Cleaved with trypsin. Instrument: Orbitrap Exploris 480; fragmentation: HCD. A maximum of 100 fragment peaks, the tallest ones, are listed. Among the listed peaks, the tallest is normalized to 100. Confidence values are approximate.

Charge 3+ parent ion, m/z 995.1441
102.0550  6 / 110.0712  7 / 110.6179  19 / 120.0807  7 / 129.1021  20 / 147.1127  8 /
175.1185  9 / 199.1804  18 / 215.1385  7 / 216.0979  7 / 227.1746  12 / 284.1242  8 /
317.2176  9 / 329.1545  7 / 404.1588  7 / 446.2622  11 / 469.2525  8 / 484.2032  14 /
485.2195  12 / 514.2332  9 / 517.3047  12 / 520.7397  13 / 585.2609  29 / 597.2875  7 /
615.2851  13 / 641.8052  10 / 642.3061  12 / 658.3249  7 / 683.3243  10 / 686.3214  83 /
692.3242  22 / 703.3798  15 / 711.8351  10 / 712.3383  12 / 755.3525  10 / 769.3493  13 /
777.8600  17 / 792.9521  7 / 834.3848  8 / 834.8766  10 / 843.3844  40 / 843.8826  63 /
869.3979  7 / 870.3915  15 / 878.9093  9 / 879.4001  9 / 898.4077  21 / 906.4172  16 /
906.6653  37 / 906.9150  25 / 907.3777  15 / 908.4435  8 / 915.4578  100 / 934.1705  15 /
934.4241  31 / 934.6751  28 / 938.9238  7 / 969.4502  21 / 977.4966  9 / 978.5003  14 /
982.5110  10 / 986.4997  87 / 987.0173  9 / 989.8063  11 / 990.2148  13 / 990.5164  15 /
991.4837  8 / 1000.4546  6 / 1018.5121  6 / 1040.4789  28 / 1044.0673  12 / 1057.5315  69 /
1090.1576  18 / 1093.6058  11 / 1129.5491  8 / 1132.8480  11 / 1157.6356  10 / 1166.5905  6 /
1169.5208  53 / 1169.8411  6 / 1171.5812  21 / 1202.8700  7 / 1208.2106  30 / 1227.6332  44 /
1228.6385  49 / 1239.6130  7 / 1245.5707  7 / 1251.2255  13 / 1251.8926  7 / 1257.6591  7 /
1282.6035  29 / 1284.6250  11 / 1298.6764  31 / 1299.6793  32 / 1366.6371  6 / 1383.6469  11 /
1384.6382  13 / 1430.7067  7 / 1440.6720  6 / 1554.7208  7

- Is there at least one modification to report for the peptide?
  Modifications to report: none.

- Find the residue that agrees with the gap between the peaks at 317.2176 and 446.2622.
  Between the peaks lies a gap of 129.0446, matching glutamate (E), for which the residue mass is 129.0426.

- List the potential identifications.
    RGDGQTAPDAAELTGNMAGLAAPDWAEGLK | 0.99

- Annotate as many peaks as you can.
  {"y8": 915.4578, "y9": 986.4997, "b7": 686.3214, "y10": 1057.5315, "b17^2+i": 843.8826, "b12": 1169.5208, "y12+i": 1228.6385, "y12": 1227.6332, "b17^2": 843.3844, "y13+i": 1299.6793, "y13": 1298.6764, "b13": 1282.6035, "b12^2": 585.2609, "b11": 1040.4789, "b14^2": 692.3242, "b10": 969.4502, "b9": 898.4077, "y1-18": 129.1021, "b16^2": 777.8600, "y6": 703.3798, "b18-17^2": 870.3915, "int PDAAE": 484.2032, "b16-17^2": 769.3493, "b6": 615.2851, "b14+i": 1384.6382, "b11^2": 520.7397, "b15-17^2": 712.3383, "y5": 517.3047, "b10^2": 485.2195, "b13^2+i": 642.3061, "y4": 446.2622, "b14": 1383.6469, "b13^2": 641.8052, "b15-18^2": 711.8351, "b17-17^2": 834.8766, "b14-18^2": 683.3243, "b5": 514.2332, "b18^2": 878.9093, "y3": 317.2176, "b17-18^2": 834.3848, "int APD": 284.1242, "y1": 147.1127, "int PDAAEL": 597.2875, "a7": 658.3249, "int TGNM": 404.1588, "int LT": 215.1385, "b16": 1554.7208, "b3": 329.1545, "b14-17": 1366.6371, "b15": 1440.6720, "imm. E": 102.0550}

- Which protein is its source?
  Thiol:disulfide interchange protein-like protein (Amuc_0343, B2UMX6), residues 172 to 201.

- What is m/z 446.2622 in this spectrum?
  m/z 446.2622 is due to y4, that is, the last 4 residues (EGLK), charge 1+.

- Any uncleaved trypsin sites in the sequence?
  The number of missed sites is 1: after R1.

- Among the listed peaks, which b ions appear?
  b3, b5, b6, b7, b9, b10, b11, b12, b13, b14, b15, b16, b17 and b18.